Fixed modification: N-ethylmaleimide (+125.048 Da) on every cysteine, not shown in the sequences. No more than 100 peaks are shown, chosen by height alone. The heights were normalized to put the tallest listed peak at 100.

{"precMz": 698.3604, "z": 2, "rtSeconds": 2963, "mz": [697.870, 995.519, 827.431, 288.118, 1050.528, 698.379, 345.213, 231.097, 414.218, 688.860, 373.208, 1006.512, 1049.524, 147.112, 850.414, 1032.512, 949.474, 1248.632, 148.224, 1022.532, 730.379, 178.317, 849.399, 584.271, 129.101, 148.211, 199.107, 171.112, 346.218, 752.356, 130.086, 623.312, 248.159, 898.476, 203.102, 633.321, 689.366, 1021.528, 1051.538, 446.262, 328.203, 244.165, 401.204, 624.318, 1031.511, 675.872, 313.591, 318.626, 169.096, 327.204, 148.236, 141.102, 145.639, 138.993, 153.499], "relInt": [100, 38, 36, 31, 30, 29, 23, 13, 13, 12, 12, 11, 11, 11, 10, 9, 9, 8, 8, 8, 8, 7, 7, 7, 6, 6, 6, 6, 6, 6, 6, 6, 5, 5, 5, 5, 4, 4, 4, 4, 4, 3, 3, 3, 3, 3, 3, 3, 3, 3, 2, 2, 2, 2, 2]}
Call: TEGLPAPPPYEPK (prob. 0.99)
PTMs: none
Chemical formula: C65H98N14O20
Explained peaks:
| m/z | ion |
|---|---|
| 129.101 | y1-H2O |
| 130.086 | y1-NH3 |
| 141.102 | int(PA-CO) |
| 147.112 | y1 |
| 169.096 | int(PA) |
| 171.112 | int(GL) |
| 203.102 | a2 |
| 231.097 | b2 |
| 244.165 | y2 |
| 288.118 | b3 |
| 373.208 | y3 |
| 401.204 | b4 |
| 414.218 | y7^2 |
| 584.271 | int(PPPYE) |
| 633.321 | y5 |
| 730.379 | y6 |
| 827.431 | y7 |
| 898.476 | y8 |
| 995.519 | y9 |

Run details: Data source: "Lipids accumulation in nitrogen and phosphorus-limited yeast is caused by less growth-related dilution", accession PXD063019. The study's record names Yarrowia lipolytica and Rhodotorula toruloides. Recorded for this sample: strain: IFO0880; material: cells; method: label-free data-dependent acquisition, Orbitrap Fusion Lumos. Proteins were digested with trypsin. Fragment ions were generated by HCD.